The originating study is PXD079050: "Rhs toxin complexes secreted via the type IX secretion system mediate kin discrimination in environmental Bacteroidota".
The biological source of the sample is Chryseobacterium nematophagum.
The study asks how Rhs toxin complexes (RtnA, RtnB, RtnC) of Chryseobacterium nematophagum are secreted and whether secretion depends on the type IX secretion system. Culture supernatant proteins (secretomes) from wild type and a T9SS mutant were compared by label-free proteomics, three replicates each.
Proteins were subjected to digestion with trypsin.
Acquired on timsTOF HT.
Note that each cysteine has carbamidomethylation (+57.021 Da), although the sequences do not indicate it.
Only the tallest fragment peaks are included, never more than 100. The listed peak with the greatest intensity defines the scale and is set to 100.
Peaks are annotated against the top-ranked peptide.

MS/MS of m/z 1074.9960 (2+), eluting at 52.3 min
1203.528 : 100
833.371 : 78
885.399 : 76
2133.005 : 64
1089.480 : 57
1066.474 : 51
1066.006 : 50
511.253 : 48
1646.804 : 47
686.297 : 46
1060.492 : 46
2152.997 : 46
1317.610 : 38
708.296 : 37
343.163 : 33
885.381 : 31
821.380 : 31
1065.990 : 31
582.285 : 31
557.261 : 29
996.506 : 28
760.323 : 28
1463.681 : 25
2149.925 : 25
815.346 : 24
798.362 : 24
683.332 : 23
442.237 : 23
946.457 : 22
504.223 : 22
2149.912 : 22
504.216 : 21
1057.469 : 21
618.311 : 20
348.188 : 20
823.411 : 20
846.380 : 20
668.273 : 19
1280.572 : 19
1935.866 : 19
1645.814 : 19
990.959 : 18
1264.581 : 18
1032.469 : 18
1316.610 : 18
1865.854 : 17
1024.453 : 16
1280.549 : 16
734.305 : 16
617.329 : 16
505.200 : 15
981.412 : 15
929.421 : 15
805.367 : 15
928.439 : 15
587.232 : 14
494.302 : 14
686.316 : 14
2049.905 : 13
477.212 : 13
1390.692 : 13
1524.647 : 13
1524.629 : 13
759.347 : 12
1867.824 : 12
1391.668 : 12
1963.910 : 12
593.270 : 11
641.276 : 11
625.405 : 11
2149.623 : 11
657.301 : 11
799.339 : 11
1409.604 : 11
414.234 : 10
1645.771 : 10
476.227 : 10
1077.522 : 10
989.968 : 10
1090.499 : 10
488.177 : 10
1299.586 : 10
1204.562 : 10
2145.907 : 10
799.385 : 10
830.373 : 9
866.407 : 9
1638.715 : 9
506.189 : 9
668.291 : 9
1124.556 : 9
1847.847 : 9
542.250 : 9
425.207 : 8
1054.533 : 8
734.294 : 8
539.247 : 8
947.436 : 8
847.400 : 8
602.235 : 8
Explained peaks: {"348.188": "y3", "511.253": "y4", "582.285": "y5", "683.332": "y6", "798.362": "y7", "885.399": "y8", "1032.469": "y9", "1089.480": "y10", "1203.528": "y11", "1316.610": "y12", "1463.681": "y13", "1935.866": "y17", "2049.905": "y18", "343.163": "b3", "442.237": "b4", "557.261": "b5", "686.297": "b6", "833.371": "b7", "946.457": "b8", "1060.492": "b9", "1264.581": "b11", "1638.715": "b15", "593.270": "y11-H2O²⁺", "1299.586": "y12-NH3", "425.207": "b4-NH3", "539.247": "b5-H2O", "668.291": "b6-H2O", "815.346": "b7-H2O", "928.439": "b8-H2O", "929.421": "b8-NH3", "414.234": "a4", "805.367": "a7", "1065.990": "parent-H2O²⁺", "1066.474": "parent-NH3²⁺"}
Peptide call: VNEVDEFLNGFSDTAYSNK
Est. probability: 99%
Modified residues: none | Mass error: +5.9 ppm | Explained intensity: 46% | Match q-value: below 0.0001 | Observed mass: 2147.977 Da | Order not shown by the fragments: S17-K19